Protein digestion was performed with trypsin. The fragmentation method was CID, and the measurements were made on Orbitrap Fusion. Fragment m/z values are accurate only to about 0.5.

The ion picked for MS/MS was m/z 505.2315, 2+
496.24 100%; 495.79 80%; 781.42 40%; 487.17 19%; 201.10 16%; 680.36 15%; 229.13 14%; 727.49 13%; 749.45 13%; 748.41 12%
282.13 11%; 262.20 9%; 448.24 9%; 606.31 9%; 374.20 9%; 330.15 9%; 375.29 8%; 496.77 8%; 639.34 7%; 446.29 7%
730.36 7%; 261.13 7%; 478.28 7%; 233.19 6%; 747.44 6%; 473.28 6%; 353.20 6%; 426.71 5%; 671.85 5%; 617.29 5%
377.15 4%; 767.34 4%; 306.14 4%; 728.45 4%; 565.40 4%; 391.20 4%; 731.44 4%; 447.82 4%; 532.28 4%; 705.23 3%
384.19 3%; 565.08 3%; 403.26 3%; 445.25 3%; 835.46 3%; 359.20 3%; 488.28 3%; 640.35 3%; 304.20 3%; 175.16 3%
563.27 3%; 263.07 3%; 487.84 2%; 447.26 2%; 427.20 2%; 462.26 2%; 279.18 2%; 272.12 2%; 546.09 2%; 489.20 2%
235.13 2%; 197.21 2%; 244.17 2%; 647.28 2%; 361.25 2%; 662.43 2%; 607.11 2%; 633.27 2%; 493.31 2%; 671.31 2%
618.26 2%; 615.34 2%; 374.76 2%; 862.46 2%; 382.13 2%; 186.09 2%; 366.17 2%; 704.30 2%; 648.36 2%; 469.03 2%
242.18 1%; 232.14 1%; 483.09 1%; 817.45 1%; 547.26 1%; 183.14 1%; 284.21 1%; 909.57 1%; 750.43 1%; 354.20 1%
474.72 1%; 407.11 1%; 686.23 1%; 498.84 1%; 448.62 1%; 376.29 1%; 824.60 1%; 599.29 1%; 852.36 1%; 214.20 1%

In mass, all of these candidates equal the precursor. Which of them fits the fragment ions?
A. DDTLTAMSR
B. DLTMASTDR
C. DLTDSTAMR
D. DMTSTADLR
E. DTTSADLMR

Option C: DLTDSTAMR. The counts of b and y ions that match are 10 for A, 10 for B, 16 for C, 8 for D and 5 for E.

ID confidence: firm, 99%
Explained peaks:
y1 175.16
y2 306.14
y3 377.15
y4 478.28
y5 565.40
y6 680.36
y7 781.42
y7^2 391.20
b2 229.13
b3 330.15
b4 445.25
b5 532.28
b8 835.46
y3-18 359.20
b4-18 427.20
a2 201.10
prec-18^2 496.24